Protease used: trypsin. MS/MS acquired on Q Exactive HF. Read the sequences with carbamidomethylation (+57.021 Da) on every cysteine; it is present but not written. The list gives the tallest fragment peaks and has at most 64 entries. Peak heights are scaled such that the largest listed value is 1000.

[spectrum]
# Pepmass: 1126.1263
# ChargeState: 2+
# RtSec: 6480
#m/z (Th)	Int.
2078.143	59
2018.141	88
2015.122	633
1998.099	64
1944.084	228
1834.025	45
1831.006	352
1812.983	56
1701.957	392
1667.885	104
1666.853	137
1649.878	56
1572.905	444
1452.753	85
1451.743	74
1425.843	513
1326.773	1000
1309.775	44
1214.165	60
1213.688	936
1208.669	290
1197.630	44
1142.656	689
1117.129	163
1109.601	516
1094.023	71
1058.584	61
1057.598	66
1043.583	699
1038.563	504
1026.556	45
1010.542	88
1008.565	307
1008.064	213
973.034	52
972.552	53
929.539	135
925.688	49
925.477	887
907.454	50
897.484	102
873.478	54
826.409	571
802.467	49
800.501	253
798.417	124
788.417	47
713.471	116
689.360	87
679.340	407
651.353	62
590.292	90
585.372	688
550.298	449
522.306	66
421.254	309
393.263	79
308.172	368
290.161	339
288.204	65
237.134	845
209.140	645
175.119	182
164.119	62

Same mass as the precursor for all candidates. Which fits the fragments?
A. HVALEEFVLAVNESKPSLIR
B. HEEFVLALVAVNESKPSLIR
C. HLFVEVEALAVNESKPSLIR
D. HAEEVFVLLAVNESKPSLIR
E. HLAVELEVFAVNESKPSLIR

(A)

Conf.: 0.99
Assignments:
ion	m/z
y1	175.12
a2	209.14
b2	237.13
y2	288.20
b3-H2O	290.16
b3	308.17
a4	393.26
b4	421.25
a5	522.31
b5	550.30
y5	585.37
b6	679.34
y6	713.47
a7	798.42
y7	800.50
b7	826.41
a8	897.48
b8	925.48
y8	929.54
y17++	972.55
y18++	1008.06
y18++ M+1	1008.57
y9-NH3	1026.56
b9	1038.56
y9	1043.58
y19++	1057.60
b10	1109.60
p-H2O++	1117.13
y10	1142.66
b11	1208.67
y11	1213.69
y12	1326.77
y13	1425.84
b13	1451.74
b13 M+1	1452.75
y14	1572.91
y15	1701.96
y16-H2O	1812.98
y16	1831.01
y17	1944.08
y18-NH3	1998.10
y18	2015.12